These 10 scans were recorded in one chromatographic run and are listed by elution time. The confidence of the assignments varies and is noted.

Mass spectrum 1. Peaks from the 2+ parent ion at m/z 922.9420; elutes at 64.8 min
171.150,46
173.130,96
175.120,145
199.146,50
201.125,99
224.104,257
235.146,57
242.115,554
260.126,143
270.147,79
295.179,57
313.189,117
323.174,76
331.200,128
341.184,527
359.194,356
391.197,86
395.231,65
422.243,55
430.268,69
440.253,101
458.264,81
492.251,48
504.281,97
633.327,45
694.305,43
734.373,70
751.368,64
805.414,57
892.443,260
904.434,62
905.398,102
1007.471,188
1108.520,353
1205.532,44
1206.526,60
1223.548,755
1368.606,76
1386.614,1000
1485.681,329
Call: ASTVVYN[+0.9840]TDSATELSER picked at isotope +1
Confidence in the match: 90%
Also possible: n/a
Elemental formula: C76H122N20O33
Cleavages seen: 13 of 16
Identified fragments: 1386.614 [y12], 1223.548 [y11], 242.115 [b3-H2O], 341.184 [b4-H2O], 359.194 [b4], 1108.520 [y10], 1485.681 [y13], 892.443 [y8], 1007.471 [y9], 175.120 [y1], 260.126 [b3], 331.200 [a4], 440.253 [b5-H2O], 201.125 [internal TV], 504.281 [y4], 173.130 [internal TV-CO], 391.197 [y3], 458.264 [b5], 1368.606 [y12-H2O], 734.373 [y6], 430.268 [a5], 1206.526 [y11-NH3], 805.414 [y7], 199.146 [internal VV], 171.150 [internal VV-CO], 633.327 [y5], 1205.532 [y11-H2O]

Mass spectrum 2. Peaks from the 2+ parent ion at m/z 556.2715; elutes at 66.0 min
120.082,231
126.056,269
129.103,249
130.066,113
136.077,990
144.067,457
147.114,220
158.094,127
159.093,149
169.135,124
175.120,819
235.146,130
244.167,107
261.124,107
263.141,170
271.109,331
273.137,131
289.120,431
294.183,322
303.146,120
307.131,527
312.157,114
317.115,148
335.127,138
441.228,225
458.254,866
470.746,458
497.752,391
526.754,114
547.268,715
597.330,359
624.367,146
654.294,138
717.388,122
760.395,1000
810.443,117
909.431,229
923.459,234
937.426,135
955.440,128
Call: [+42.0106]-EYYRPWR
Confidence in the match: 85%
Also possible: n/a
Elemental formula: C53H70N14O13
Cleavages seen: 4 of 6
Identified fragments: 760.395 [y5-NH3], 136.077 [Y immonium], 458.254 [y3], 175.120 [y1], 547.268 [precursor-H2O²⁺], 307.131 [a2], 470.746 [y6²⁺], 144.067 [a1], 597.330 [y4-NH3], 923.459 [y6-NH3], 909.431 [a6], 441.228 [y3-NH3], 159.093 [W immonium], 317.115 [b2-H2O], 654.294 [b4], 335.127 [b2], 937.426 [b6], 158.094 [y1-NH3]

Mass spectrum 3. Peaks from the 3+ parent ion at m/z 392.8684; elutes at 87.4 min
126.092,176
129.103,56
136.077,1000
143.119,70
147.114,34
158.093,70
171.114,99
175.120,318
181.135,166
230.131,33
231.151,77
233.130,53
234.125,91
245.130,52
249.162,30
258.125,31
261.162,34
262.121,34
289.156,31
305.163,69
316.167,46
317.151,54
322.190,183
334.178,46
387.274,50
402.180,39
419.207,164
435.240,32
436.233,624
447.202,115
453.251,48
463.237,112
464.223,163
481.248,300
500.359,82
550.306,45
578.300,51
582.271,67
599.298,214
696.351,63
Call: [+42.0106]-KYFPYNFR
Confidence in the match: 90%
Also possible: n/a
Elemental formula: C59H77N13O13
Cleavages seen: 7 of 7
Identified fragments: 136.077 [Y immonium], 436.233 [y3], 175.120 [y1], 481.248 [b3], 599.298 [y4], 322.190 [y2], 419.207 [y3-NH3], 464.223 [b3-NH3], 463.237 [b3-H2O], 171.114 [b1], 234.125 [internal NF-CO], 143.119 [a1], 158.093 [y1-NH3], 305.163 [y2-NH3], 582.271 [y4-NH3], 696.351 [y5], 317.151 [b2-NH3], 245.130 [internal FP], 578.300 [b4], 453.251 [a3], 334.178 [b2], 316.167 [b2-H2O], 550.306 [a4], 262.121 [internal NF]

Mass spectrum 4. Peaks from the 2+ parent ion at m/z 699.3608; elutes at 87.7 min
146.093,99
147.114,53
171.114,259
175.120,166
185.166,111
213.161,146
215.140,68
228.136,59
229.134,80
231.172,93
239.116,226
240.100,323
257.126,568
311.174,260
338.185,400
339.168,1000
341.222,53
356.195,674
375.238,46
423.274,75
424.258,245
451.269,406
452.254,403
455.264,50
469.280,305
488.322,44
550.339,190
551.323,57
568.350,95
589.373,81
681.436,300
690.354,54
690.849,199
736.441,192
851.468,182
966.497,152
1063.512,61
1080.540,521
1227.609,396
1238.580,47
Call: [+42.0106]-KFNDDFTLTVR
Confidence in the match: 85%
Also possible: K[+42.0106]FNDDFTLTVR (prob. 5%)
The fragments leave the site open.
Elemental formula: C63H96N16O20
Cleavages seen: 9 of 10
Identified fragments for the leading candidate: 1080.540 [y9], 1227.609 [y10], 171.114 [b1], 690.849 [precursor-NH3²⁺], 736.441 [y6], 851.468 [y7], 175.120 [y1], 966.497 [y8], 589.373 [y5], 1063.512 [y9-NH3], 690.354 [precursor-H2O²⁺], 375.238 [y3], 488.322 [y4]

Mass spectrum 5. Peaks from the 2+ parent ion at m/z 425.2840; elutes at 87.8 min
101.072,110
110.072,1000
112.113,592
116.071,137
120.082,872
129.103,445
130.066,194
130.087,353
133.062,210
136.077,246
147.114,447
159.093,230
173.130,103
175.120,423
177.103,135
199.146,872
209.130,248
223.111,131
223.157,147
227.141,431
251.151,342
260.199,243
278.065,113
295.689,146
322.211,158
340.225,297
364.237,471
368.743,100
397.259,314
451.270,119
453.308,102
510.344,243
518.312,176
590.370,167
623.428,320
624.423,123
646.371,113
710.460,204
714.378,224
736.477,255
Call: [+26.0157]-ISLLHLK
Confidence in the match: 75%
Also possible: n/a
Identified fragments: 110.072 [H immonium], 199.146 [a2], 112.113 [a1], 364.237 [internal LLH], 147.114 [y1], 129.103 [y1-H2O], 227.141 [b2], 130.087 [y1-NH3], 251.151 [internal LH], 623.428 [y5], 397.259 [y3], 340.225 [b3], 209.130 [b2-H2O], 510.344 [y4], 260.199 [y2], 710.460 [y6], 590.370 [b5], 322.211 [b3-H2O], 223.157 [internal LH-CO], 295.689 [b5²⁺], 451.270 [internal SLLH], 453.308 [b4]

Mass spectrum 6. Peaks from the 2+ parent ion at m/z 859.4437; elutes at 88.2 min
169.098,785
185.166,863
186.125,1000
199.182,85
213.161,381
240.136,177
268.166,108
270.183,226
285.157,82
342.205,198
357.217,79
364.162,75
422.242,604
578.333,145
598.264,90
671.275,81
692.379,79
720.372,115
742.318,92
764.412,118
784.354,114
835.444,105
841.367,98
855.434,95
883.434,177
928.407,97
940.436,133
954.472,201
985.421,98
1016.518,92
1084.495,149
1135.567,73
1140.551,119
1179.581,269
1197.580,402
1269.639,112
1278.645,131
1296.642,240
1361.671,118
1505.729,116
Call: VIGSPEHYAWGVK[+57.0215]AF
Confidence in the match: 70%
Also possible: n/a
Identified fragments: 185.166 [a2], 422.242 [y3], 1197.580 [b11], 213.161 [b2], 1296.642 [b12], 270.183 [b3], 954.472 [b9], 883.434 [b8], 578.333 [y5], 1278.645 [b12-H2O], 1140.551 [b10], 1361.671 [y11], 764.412 [y6], 1505.729 [y13], 720.372 [b7], 835.444 [y7], 598.264 [internal PEHYA], 357.217 [b4], 692.379 [a7], 364.162 [internal PEH], 1135.567 [y9]

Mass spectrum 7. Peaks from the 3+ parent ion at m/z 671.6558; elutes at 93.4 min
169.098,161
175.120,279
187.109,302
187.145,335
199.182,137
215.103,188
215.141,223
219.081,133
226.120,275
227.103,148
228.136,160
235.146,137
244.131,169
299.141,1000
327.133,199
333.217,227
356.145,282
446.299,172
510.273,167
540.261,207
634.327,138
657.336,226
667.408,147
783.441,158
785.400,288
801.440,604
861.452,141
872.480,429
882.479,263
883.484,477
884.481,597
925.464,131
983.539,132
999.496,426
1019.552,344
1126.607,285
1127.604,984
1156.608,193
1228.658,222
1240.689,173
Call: YYEAN[+0.9840]MIKDVQFTYAR
Confidence in the match: 90%
Also possible: n/a
Elemental formula: C92H133N21O28S
Cleavages seen: 10 of 15
Identified fragments: 299.141 [a2], 1127.604 [y9], 884.481 [y7], 999.496 [y8], 785.400 [y6], 175.120 [y1], 657.336 [y5], 327.133 [b2], 1240.689 [y10], 510.273 [y4], 925.464 [y15²⁺]

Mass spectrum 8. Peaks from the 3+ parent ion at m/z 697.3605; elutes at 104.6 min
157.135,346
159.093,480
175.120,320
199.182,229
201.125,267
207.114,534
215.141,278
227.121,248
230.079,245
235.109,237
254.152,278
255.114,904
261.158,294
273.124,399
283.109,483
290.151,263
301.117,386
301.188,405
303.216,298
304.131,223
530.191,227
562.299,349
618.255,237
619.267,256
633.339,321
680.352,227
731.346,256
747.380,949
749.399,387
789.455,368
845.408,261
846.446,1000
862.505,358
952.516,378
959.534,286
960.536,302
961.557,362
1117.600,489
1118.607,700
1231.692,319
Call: [+42.0106]-QFNDALELGTIVNASGDRK
Confidence in the match: 80%
Also possible: n/a
Identified fragments: 846.446 [y8], 747.380 [y7], 1117.600 [y11], 301.117 [b2-NH3], 562.299 [y5], 633.339 [y6], 960.536 [y9 M+1], 303.216 [y2], 959.534 [y9], 290.151 [a2], 731.346 [b6], 618.255 [b5], 530.191 [b4-NH3]

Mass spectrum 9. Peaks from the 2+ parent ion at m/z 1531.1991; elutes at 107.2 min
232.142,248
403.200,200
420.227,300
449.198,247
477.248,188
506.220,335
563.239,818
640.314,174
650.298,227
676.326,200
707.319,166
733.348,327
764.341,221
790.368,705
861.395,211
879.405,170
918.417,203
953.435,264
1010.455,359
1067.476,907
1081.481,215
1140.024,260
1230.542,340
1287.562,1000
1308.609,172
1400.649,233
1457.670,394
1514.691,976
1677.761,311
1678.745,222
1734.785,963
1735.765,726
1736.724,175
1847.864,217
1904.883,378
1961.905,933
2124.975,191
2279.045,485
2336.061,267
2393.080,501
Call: GYGGLGYGGPGYGGLGYGGLGYGGYGGLGGGC[+57.0215]GR picked at isotope +1
Confidence in the match: 99%
Also possible: n/a
Elemental formula: C136H190N38O42S
Cleavages seen: 25 of 33
Identified fragments: 1287.562 [y14], 1514.691 [y17], 1734.785 [y19], 1961.905 [y22], 1067.476 [y12], 563.239 [y6], 790.368 [y9], 2393.080 [y27], 2279.045 [y25], 1457.670 [y16], 1904.883 [y21], 1010.455 [y11], 1230.542 [y13], 506.220 [y5], 733.348 [y8], 1677.761 [y18], 2336.061 [y26], 953.435 [y10], 1140.024 [y25²⁺], 232.142 [y2], 449.198 [y4], 1400.649 [y15], 650.298 [b7-H2O], 764.341 [b9-H2O], 1847.864 [y20], 1081.481 [b12-H2O], 861.395 [b10-H2O], 918.417 [b11-H2O], 676.326 [y7], 2124.975 [y23], 1308.609 [b15-H2O], 879.405 [b10], 707.319 [b8-H2O]

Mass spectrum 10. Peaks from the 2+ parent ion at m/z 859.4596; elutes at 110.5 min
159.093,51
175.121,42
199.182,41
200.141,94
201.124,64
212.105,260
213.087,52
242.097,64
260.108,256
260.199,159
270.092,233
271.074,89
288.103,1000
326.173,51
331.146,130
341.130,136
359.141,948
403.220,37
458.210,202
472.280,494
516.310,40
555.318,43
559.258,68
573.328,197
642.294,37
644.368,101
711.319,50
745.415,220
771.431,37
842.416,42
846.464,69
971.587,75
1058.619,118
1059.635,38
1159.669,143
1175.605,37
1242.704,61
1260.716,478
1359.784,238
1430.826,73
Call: [+42.0106]-NMAVTTSLITATPDLK
Confidence in the match: 70%
Also possible: n/a
Identified fragments: 288.103 [b2], 359.141 [b3], 472.280 [y4], 1260.716 [y12], 260.108 [a2], 1359.784 [y13], 270.092 [b2-H2O], 745.415 [y7], 458.210 [b4], 573.328 [y5], 260.199 [y2], 1159.669 [y11], 341.130 [b3-H2O], 331.146 [a3], 1058.619 [y10], 644.368 [y6], 271.074 [b2-NH3], 971.587 [y9], 1430.826 [y14], 559.258 [b5], 201.124 [internal VT], 1242.704 [y12-H2O], 213.087 [internal PD], 326.173 [internal PDL], 555.318 [y5-H2O], 842.416 [b8-H2O], 403.220 [internal TTSL], 642.294 [b6-H2O]

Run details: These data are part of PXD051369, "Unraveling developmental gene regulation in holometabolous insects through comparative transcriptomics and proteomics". The sample was obtained from Bombyx mori. Cryo-milled whole animals lysed in LDS/DTT, short NuPAGE gel run, in-gel trypsin digestion, C18 StageTips; 50 cm C18 nanoLC, Orbitrap Exploris 480, positive mode, top-20 DDA; MaxQuant LFQ. Conditions of this sample: material: whole animal; time: egg, freshly laid (white); stage: egg. Protein cleavage by trypsin. How were the spectra acquired? On Orbitrap Exploris 480, using HCD.